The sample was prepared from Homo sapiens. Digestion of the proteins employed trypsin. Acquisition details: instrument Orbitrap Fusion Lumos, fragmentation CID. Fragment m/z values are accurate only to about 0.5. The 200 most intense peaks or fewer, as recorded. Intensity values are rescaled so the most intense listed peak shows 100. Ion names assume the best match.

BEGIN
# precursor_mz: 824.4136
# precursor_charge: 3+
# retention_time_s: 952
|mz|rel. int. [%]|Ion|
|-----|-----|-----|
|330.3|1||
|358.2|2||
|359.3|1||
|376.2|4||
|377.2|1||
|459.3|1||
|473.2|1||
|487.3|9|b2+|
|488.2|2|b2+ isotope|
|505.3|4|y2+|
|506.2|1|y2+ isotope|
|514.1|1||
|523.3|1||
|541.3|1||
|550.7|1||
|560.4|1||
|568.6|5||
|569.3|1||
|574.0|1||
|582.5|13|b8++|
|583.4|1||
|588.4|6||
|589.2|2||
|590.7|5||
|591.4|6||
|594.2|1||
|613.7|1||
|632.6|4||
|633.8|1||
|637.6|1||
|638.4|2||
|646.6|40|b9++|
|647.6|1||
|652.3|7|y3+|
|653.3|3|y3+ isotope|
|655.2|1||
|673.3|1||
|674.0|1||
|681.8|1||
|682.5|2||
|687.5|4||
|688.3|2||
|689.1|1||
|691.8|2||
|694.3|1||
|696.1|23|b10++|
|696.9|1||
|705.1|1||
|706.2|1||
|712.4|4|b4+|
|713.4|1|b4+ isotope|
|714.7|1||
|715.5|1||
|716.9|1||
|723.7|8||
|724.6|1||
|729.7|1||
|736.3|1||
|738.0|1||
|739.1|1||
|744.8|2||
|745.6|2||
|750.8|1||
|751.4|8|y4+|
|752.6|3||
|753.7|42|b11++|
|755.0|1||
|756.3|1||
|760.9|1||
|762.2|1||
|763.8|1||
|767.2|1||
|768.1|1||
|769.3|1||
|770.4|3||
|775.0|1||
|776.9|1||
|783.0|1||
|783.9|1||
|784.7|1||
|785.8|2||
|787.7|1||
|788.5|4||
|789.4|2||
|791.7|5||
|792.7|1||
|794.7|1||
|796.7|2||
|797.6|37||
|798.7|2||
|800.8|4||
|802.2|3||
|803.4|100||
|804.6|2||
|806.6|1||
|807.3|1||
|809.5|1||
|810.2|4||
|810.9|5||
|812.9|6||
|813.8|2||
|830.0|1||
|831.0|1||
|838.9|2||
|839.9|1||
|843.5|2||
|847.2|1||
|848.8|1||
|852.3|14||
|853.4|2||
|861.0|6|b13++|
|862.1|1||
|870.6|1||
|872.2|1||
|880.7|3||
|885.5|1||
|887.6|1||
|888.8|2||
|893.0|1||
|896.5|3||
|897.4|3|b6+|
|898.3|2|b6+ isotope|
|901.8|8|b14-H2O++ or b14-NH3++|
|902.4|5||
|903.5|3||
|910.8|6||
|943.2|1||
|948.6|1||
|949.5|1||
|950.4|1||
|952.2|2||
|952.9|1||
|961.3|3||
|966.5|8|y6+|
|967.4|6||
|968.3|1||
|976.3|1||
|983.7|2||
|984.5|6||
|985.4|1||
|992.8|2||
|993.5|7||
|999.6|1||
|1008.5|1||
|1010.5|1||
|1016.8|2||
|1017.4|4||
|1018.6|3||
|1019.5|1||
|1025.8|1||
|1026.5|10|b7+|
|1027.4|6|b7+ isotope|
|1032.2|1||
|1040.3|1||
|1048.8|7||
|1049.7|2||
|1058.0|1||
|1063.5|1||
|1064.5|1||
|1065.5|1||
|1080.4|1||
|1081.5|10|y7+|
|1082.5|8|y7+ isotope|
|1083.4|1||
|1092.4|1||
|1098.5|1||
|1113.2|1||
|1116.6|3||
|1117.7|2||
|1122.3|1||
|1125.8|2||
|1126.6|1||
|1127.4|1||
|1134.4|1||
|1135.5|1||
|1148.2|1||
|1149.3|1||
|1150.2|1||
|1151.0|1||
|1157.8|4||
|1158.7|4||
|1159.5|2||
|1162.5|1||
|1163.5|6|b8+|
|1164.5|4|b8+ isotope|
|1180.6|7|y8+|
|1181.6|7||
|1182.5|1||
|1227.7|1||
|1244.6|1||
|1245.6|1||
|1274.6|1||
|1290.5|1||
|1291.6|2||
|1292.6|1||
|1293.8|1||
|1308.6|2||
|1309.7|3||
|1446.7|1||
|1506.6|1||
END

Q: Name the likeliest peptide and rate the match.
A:
#1 (+229.16)-QEPQGQEHQVDNTVM(+15.99)EK(+229.16) 99%

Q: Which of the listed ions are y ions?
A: y2, y3, y4, y6, y7 and y8.

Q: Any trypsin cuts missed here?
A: Zero missed sites.

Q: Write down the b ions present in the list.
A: b2, b4, b6, b7, b8, b9, b10, b11 and b13.